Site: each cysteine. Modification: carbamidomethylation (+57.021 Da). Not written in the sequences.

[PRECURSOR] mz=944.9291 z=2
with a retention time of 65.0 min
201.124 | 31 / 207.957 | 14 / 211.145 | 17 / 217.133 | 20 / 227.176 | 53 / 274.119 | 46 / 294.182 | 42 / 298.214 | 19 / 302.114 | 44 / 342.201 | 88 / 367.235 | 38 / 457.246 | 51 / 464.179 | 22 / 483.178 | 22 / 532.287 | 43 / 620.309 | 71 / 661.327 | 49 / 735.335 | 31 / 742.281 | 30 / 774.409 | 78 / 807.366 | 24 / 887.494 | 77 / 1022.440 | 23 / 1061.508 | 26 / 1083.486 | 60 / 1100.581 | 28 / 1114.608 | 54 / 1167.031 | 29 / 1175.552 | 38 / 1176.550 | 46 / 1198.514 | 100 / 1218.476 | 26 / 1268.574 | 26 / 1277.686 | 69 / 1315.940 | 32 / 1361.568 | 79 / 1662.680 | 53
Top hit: ILDWYDYNADYYFK
ID confidence: very strong
Chemical formula: C93H117N17O26
Calculated mass: 1887.8356 Da
Precursor error: +4.3 ppm
Protein's organism: Galleria mellonella
Order taken from the database: D6-N8, F13-K14
Explained peaks: b2 at 227.176; y2 at 294.182; b3 at 342.201; y3 at 457.246; internal DYNA at 464.179; y4 at 620.309; y5 at 735.335; b8 at 1083.486; y9 at 1198.514; y10 at 1361.568; y12 at 1662.680

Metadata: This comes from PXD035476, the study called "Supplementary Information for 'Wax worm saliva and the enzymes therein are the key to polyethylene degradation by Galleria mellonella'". The sample was taken from Galleria mellonella. Saliva diluted in Tris-Cl/NaCl/DTT/glycerol buffer; tryptic peptides separated on Easy-nLC 1000 with PepMap C18 (15 cm), 60 min gradient; Q Exactive HF, data-dependent top-15 HCD, positive mode; Sequest/Proteome Discoverer search. Proteolysis was carried out with trypsin. Mass spectrometer: Q Exactive HF.